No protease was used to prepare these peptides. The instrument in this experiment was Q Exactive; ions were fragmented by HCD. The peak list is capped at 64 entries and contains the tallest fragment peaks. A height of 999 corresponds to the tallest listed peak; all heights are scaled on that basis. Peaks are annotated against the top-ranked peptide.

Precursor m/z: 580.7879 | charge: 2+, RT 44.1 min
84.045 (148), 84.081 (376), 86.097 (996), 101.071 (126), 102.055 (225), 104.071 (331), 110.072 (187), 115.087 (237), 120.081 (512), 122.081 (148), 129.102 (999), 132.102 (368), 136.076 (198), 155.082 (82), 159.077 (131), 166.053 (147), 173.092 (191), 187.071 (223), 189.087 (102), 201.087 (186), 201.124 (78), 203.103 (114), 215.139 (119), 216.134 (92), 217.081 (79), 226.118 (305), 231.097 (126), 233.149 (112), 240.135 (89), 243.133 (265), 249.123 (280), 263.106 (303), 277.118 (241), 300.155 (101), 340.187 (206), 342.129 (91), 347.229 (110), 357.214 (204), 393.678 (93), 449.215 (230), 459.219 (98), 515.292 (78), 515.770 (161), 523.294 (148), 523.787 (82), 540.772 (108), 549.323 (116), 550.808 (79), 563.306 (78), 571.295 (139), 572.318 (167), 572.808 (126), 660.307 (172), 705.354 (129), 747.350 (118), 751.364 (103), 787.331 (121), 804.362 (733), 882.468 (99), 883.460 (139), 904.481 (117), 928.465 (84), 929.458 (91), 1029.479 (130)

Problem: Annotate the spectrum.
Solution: 132.102 [y1] | 357.214 [y3] | 449.215 [b3] | 660.307 [b5] | 747.350 [b6] | 804.362 [b7] | 1029.479 [b9] | 243.133 [y2-NH3] | 340.187 [y3-NH3] | 787.331 [b7-NH3] | 393.678 [b7-H2O++] | 84.045 [immonium E-H2O] | 86.097 [immonium L/I] | 101.071 [immonium Q] | 102.055 [immonium E] | 136.076 [immonium Y]

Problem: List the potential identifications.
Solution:
1. REYPNSGPQL, probability 99%

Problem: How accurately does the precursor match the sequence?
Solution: The theoretical m/z is 580.7884, which gives an error of -0.8 ppm.

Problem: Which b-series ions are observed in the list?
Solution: b3, b5, b6, b7 and b9.

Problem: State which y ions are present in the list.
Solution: y1 and y3.

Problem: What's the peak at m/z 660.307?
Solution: What appears at m/z 660.307 is b5, namely the first 5 residues (REYPN), charge 1+.